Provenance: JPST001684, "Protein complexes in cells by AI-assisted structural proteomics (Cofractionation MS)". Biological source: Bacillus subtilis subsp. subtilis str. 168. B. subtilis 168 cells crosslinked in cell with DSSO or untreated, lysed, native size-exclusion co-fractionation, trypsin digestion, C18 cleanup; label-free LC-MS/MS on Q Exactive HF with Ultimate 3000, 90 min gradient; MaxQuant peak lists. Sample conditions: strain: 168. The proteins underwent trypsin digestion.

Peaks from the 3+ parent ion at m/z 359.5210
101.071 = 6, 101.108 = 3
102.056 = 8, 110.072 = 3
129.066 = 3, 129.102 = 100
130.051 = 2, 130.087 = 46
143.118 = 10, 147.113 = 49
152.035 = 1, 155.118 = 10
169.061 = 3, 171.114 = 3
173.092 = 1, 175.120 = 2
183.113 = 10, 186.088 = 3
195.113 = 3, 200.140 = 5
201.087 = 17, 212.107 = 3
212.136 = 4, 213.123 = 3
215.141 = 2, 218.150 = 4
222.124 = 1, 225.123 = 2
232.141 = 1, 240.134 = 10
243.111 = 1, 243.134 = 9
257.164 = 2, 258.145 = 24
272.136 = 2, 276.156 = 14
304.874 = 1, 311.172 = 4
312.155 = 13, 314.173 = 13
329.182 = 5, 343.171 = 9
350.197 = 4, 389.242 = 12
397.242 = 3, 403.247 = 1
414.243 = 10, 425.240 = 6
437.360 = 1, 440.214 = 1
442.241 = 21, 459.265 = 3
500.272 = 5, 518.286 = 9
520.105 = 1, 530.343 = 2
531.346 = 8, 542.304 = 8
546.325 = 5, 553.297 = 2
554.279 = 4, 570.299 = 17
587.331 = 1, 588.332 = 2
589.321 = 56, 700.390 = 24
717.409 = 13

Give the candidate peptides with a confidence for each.
IESTQELEK
Estimated probability: 98%

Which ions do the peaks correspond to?
y1 = 147.113, y2 = 276.156, y3 = 389.242, y4 = 518.286, b2 = 243.134, y1-H2O = 129.102, y1-NH3 = 130.087, y2-H2O = 258.145, y4-H2O = 500.272, b2-H2O = 225.123, b3-H2O = 312.155, a2 = 215.141, imm(Q) = 101.071, imm(K) = 101.108, imm(E) = 102.056

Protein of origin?
Thioredoxin-like protein YtpP (ytpP, O34357), residues 4 to 12.

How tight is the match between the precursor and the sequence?
Error in ppm: +1.3 (calculated m/z 359.5205).

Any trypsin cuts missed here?
No, none.